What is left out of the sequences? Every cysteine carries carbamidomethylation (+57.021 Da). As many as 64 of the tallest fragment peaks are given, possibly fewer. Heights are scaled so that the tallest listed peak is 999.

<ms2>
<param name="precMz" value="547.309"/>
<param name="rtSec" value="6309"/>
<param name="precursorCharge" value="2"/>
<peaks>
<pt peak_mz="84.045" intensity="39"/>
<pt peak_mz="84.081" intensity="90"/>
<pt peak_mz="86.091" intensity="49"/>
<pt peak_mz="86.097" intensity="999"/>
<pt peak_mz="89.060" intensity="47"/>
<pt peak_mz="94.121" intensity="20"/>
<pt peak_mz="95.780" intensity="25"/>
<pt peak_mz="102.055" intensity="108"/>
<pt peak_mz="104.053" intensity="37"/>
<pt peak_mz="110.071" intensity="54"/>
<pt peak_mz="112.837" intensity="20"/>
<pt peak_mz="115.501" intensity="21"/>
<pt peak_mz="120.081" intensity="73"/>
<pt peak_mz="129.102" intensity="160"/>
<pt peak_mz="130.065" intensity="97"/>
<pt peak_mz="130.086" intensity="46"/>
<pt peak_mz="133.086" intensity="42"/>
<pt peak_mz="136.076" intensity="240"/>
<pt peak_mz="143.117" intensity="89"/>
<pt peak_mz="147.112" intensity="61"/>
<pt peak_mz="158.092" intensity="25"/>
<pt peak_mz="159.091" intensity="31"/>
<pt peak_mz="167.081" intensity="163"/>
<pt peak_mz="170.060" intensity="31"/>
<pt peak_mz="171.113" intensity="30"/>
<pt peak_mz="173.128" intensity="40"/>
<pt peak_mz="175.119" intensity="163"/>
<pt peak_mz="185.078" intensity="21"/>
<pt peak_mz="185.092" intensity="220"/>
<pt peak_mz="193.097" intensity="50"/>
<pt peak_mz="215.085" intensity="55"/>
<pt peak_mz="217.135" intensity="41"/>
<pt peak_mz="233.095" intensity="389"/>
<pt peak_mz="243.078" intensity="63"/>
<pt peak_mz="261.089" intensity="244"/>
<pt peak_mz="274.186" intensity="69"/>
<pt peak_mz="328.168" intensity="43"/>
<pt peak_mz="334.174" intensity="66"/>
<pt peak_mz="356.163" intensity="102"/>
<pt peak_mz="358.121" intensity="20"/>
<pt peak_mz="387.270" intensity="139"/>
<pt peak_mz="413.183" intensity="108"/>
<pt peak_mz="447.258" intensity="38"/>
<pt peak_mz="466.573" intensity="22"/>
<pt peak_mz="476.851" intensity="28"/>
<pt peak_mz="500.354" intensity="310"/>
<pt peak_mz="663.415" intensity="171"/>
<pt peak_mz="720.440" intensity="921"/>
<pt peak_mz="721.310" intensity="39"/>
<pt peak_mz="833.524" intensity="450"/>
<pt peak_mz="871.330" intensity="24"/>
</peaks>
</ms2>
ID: EMIGYLLVR
How sure: 99%
Other possibilities: n/a
Modifications: none
Share of listed intensity explained: 75%
Cleavages seen: 7 of 8
Protein match: Manganese (Mn) catalase (BATR1942_04810, A0ABM5LVJ7)
Species: Bacillus atrophaeus
Stretches of unproven order: E1-M2
Peak identities: {"y1 +R": 175.119, "y2 +V": 274.186, "y3 +L": 387.270, "y4 +L": 500.354, "y5 +Y": 663.415, "y6 +G": 720.440, "y7 +I": 833.524, "b2 +EM": 261.089, "y1-NH3": 158.092, "b2-H2O": 243.078, "b3-H2O": 356.163, "b4-H2O": 413.183, "a1": 102.055, "a2": 233.095, "IG-CO internal": 143.117, "IG internal": 171.113, "IGY internal": 334.174, "IGYL internal": 447.258, "immonium E-H2O": 84.045, "immonium L/I": 86.097, "immonium M": 104.053, "immonium Y": 136.076}

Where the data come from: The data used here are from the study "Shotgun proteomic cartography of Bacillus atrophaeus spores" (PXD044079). Organism: Bacillus atrophaeus ATCC 9372. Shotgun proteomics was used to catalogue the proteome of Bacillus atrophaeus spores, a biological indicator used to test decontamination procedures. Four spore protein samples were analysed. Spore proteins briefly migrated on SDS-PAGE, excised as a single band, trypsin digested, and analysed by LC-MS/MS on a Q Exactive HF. Sample details: strain: ATCC 9372; material: spores; extract: SDS-PAGE single band, trypsin digest. Protease for the digest: trypsin. MS/MS acquired on Q Exactive HF.